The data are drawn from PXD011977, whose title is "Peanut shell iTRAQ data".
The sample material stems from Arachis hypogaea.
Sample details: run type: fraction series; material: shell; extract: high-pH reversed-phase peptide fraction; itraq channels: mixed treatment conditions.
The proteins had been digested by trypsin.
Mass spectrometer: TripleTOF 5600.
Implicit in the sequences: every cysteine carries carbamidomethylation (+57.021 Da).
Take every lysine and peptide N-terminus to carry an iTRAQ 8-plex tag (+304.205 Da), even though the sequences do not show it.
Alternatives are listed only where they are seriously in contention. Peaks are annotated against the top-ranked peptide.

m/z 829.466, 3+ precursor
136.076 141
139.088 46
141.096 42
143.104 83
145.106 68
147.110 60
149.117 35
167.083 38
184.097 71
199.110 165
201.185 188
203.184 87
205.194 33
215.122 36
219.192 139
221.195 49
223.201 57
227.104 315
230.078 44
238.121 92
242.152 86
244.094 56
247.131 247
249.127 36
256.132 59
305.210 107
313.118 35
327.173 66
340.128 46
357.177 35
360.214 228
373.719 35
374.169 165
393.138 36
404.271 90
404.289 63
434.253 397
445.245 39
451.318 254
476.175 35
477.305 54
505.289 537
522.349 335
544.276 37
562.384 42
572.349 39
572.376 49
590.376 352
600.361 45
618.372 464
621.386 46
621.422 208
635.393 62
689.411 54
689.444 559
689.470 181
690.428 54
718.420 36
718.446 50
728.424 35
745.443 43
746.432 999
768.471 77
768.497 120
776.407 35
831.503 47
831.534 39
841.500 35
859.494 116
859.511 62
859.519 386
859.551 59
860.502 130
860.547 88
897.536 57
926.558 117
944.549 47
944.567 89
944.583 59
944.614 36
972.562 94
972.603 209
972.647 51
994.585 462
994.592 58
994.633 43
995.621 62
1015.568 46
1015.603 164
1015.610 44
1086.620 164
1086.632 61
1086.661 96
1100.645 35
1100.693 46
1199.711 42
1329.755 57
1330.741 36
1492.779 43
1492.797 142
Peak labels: 746.432 is b4, 505.289 is b2, 618.372 is b3, 994.585 is y6, 434.253 is b1, 859.519 is b5, 590.376 is a3, 522.349 is y2, 227.104 is int(PE), 451.318 is y1, 972.603 is b6, 621.422 is y3, 374.169 is int(PEF), 1492.797 is b10, 136.076 is Y immonium, 768.497 is y4, 305.210 is intact tag, 1329.755 is b9, 897.536 is y5, 244.094 is int(QD), 477.305 is a2, 600.361 is b3-18, 230.078 is int(DN), 544.276 is int(PEFVA), 393.138 is int(DNY), 841.500 is b5-18, 1100.645 is b7, 728.424 is b4-18, 357.177 is int(LQD)
Plausible peptides: {"EALQLLQDNYPEFVAK": 0.99}
Elemental formula: C100[13C]14H180N26[15N]2O33 | Intensity explained: 52% | Measured neutral mass: 2485.376 Da | Order taken from the database: D8-N9